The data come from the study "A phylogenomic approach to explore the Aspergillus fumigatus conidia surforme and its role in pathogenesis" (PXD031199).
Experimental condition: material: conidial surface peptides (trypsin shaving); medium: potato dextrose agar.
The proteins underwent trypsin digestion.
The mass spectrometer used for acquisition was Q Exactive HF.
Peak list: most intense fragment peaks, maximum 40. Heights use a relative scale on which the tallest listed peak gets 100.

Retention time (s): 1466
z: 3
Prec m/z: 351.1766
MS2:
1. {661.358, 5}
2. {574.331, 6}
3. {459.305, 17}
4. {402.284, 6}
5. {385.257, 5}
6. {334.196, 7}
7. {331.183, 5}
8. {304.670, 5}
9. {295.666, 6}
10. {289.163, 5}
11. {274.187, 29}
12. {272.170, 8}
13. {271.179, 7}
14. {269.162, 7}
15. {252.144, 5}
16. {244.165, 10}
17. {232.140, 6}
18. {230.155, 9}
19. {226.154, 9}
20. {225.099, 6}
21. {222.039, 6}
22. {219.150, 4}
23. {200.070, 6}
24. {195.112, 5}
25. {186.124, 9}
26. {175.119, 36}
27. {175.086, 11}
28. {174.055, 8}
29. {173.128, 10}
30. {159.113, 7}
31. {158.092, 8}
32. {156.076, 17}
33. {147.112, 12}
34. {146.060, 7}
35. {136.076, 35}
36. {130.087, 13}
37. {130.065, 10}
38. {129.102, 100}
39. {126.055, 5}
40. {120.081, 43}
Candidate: NFESDGKVR [confident]
Modifications: none
Precursor error: -1.4 ppm
Share of listed intensity explained: 33%
Bonds covered: 6 of 8
Residues whose order the peaks leave open: N1-E3
Interpreted peaks:
175.119: y1
274.187: y2
402.284: y3
459.305: y4
230.155: y4++
574.331: y5
661.358: y6
331.183: y6++
158.092: y1-NH3
385.257: y3-NH3
120.081: imm(F)